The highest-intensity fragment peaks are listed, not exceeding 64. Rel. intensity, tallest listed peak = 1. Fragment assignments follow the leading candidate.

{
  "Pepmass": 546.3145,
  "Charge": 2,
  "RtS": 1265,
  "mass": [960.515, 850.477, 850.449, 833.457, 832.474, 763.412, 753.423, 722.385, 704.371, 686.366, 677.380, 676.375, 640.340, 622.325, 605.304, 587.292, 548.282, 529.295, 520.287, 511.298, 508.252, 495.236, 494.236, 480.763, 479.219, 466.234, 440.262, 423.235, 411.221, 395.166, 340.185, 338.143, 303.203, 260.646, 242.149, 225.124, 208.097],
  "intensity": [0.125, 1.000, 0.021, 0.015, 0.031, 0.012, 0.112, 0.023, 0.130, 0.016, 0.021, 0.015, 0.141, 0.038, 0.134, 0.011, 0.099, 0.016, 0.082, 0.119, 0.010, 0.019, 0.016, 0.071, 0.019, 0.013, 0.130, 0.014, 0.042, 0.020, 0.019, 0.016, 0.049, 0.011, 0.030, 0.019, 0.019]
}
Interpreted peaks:
303.203	y3 +GVK
440.262	y4 +H
511.298	y5 +A
640.340	y6 +E
753.423	y7 +L
850.477	y8 +P
242.149	b2 +LQ
423.235	y4-NH3
622.325	y6-H2O
833.457	y8-NH3
480.763	y9-H2O²⁺
225.124	b2-NH3
338.143	int EAH
340.185	int PLE
395.166	int EAHG
411.221	int PLEA
548.282	int PLEAH
605.304	int PLEAHG
Interpretation: LQPLEAHGVK
Estimated confidence: confident, 99%
PTMs: none | Elemental formula: C49H82N14O14 | Precursor mass error: +0.9 ppm | Bonds covered: 6 of 9 | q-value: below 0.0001 | Protein: Iron-sulfur cluster carrier protein (CCNA_02180, A0A0H3CBE0) | Protein positions: 177-186 | Precursor neutral mass: 1090.614 Da | Residues the ladder does not order: L1-Q2, G8-K10

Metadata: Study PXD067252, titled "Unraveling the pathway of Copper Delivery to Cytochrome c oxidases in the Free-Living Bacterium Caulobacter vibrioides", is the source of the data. The sample under study is from Caulobacter vibrioides NA1000. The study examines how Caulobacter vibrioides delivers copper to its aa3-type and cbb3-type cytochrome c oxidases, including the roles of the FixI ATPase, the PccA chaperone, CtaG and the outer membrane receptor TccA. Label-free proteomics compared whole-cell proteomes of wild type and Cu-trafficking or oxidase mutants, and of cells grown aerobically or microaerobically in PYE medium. Sample conditions: strain: NA1000; material: whole cells. Protein digestion was performed with trypsin. The mass spectrometer was timsTOF Pro.